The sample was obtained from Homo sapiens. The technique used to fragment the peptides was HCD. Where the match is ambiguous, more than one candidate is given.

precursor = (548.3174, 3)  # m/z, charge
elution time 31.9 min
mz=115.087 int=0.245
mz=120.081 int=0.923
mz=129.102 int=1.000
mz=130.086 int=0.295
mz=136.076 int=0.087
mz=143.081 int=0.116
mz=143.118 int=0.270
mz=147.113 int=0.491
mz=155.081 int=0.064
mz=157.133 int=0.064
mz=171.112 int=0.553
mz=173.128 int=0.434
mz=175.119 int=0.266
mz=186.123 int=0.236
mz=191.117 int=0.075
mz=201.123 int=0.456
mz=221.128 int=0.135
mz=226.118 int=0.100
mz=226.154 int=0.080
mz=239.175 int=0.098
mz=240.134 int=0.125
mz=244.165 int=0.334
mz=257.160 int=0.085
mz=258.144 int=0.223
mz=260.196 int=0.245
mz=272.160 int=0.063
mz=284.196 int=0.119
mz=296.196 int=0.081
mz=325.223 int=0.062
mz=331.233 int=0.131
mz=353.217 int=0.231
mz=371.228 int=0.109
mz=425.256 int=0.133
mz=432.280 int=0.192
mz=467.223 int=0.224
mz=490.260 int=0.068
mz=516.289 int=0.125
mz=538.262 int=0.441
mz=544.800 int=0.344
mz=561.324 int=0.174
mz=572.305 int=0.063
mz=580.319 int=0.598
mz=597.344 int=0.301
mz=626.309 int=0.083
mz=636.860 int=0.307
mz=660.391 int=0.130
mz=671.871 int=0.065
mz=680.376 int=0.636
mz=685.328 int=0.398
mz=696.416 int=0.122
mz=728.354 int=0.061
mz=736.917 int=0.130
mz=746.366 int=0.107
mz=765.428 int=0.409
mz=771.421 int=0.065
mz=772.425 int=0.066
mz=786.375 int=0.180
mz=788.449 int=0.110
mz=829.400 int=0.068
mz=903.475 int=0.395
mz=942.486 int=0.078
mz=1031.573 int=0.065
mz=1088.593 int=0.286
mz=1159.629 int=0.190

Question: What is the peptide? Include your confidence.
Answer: LGLSLAGKDQVETALK (high)

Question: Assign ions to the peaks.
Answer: y_1-H2O 129.102 | y_13^2+ 680.376 | y_11^2+ 580.319 | b_2 171.112 | y_1 147.113 | internal LS 201.123 | internal LS-CO 173.128 | y_15^2+ 765.428 | y_8 903.475 | y_10^2+ 544.800 | y_12^2+ 636.860 | y_1-NH3 130.086 | y_10 1088.593 | a_2 143.118 | y_2 260.196 | internal GK 186.123 | b_4-H2O 353.217 | internal GLS 258.144 | y_4 432.280 | y_11 1159.629 | y_5 561.324 | y_3 331.233 | y_14^2+ 736.917 | y_6 660.391 | y_9^2+ 516.289 | internal GLS-H2O 240.134 | b_3 284.196 | y_7 788.449 | b_4 371.228 | internal AGK 257.160 | y_7-NH3 771.421 | y_9 1031.573 | y_5-H2O^2+ 272.160

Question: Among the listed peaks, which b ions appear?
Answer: b2, b3 and b4.